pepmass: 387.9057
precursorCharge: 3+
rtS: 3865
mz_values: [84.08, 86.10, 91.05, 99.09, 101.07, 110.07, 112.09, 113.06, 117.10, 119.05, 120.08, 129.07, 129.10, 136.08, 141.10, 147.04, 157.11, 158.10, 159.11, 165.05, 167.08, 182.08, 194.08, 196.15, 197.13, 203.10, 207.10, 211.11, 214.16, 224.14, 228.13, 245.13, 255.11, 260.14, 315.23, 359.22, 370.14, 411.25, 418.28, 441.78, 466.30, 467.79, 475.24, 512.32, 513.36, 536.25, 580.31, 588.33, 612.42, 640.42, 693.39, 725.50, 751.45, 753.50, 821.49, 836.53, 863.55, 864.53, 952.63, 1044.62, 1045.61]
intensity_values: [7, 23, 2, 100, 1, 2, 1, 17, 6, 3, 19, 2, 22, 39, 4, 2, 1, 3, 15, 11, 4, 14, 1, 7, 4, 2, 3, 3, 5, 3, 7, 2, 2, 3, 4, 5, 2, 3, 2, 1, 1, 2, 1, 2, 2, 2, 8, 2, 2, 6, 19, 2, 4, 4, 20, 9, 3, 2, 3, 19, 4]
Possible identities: {"VQIKIRELY": 0.99}
Mods: none
Molecular formula: C54H92N14O14
Monoisotopic mass: 1160.6917 Da
Cleavages seen: 5 of 8
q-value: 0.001
Protein: E3 SUMO-protein ligase PIAS2 (PIAS2, O75928)
Location: 53-61
Organism: Homo sapiens
Measured neutral mass: 1160.695 Da
Interpreted peaks:
| m/z | ion |
|---|---|
| 182.08 | y1 |
| 580.31 | y4 |
| 693.39 | y5 |
| 821.49 | y6 |
| 411.25 | y6 2+ |
| 467.79 | y7 2+ |
| 228.13 | b2 |
| 1044.62 | y8-H2O |
| 1045.61 | y8-NH3 |
| 211.11 | b2-NH3 |
| 512.32 | IREL internal |
| 84.08 | K-NH3 immonium |
| 86.10 | L/I immonium |
| 101.07 | Q immonium |
| 112.09 | R-NH3 immonium |
| 136.08 | Y immonium |

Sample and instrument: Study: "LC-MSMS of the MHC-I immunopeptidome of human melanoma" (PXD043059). Sample organism: Homo sapiens. Experimental condition: extract: MHC class I immunoprecipitated peptides. The workflow contained no protease digestion step. Instrument | orbitrap.